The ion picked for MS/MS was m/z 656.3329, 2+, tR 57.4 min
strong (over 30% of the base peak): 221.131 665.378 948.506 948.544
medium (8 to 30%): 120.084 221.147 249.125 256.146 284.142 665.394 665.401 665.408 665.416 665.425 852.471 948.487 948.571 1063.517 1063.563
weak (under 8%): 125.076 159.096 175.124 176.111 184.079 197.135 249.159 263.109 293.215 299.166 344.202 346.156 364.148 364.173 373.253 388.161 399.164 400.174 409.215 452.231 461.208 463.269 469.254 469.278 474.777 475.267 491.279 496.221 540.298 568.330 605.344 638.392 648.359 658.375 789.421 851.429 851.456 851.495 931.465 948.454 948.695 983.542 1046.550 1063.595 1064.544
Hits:
1) TFDPWPVFFR - secure
Elemental formula: C67H86N14O14 | Error: +4.9 ppm | Neutral mass: 1310.651 Da
Assignments:
665.378 y5
948.506 y7
221.131 a2
284.142 int(PW)
256.146 int(PW-CO)
1063.517 y8
249.125 b2
364.148 b3
648.359 y5-NH3
469.254 y3
851.456 y6
344.202 int(PVF)
568.330 y4
175.124 y1
452.231 y3-NH3
399.164 int(DPW)
931.465 y7-NH3
1046.550 y8-NH3
461.208 b4
496.221 int(DPWP)

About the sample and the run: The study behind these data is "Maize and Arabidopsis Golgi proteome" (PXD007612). The study's record names Arabidopsis thaliana and Zea mays. The study compares the proteomes of ER and Golgi membranes isolated by flotation centrifugation from etiolated maize coleoptiles and young Arabidopsis leaves, focusing on cell wall synthesis enzymes. Maize Golgi membranes were further separated by free-flow electrophoresis into fractions to examine how the proteins are distributed across them. Cleaved with trypsin. The spectra were recorded on TripleTOF 5600.